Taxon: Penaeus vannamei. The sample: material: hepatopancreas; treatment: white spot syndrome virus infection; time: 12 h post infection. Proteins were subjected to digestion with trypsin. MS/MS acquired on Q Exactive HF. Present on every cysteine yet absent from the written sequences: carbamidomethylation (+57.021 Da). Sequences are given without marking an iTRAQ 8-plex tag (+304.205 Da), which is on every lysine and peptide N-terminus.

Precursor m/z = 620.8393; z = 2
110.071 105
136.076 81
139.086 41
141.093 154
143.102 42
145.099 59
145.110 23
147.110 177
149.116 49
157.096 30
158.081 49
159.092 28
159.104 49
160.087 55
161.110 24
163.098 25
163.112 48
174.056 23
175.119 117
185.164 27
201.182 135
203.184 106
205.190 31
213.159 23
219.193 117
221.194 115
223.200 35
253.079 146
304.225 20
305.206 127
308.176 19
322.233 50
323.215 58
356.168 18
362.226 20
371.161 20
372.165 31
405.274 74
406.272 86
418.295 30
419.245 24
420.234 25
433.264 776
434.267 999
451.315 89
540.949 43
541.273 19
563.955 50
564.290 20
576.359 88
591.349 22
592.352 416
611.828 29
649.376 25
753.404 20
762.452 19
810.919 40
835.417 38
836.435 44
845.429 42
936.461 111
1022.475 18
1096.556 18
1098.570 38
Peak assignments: 175.119 y1+, 835.417 y7+, 836.435 b5+, 611.828 prec-H2O++
Likeliest peptide: TAMVEMVR (0.30)